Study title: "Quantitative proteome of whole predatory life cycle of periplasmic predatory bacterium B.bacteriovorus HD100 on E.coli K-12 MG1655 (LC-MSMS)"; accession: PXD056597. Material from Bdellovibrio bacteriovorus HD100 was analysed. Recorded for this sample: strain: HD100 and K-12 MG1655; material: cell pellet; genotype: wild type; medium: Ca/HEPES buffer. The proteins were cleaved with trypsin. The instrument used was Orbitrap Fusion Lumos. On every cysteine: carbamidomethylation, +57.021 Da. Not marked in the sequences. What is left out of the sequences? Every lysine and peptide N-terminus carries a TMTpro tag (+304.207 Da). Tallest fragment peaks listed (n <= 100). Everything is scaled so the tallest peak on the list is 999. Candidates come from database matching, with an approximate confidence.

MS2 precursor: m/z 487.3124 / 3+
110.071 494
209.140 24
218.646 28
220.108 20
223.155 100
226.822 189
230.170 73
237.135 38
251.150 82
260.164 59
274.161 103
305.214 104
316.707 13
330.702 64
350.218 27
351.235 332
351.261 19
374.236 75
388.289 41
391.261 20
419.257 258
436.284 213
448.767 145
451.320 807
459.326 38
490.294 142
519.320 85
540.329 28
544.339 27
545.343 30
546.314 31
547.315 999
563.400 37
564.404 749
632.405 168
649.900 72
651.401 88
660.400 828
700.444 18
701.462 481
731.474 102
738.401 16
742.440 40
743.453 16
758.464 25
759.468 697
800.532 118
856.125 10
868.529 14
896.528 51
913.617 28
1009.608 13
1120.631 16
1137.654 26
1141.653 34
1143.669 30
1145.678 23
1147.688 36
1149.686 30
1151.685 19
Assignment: NQLVHLK
Probability: 99%
Modified residues: only the fixed ones | Calculated monoisotopic mass: 1458.9168 Da | Mass error: -1.0 ppm | Bonds covered: 6 of 6 | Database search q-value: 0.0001 | Organism: Bdellovibrio bacteriovorus | Measured neutral mass: 1458.915 Da | Residues whose order the peaks leave open: none
Peaks accounted for: y1 451.32, y2 564.40, y3 701.46, y3^2 351.24, y4 800.53, y5 913.62, b1 419.26, b2 547.32, b3 660.40, b4 759.47, b5 896.53, b5^2 448.77, b6 1009.61, b4-NH3 742.44, a1 391.26, a2 519.32, a3 632.41, a4 731.47, a5 868.53, internal-VH-CO 209.14, internal-HL-CO 223.16, internal-VH 237.14, internal-HL 251.15, internal-LVH 350.22, imm. H 110.07, intact tag 305.21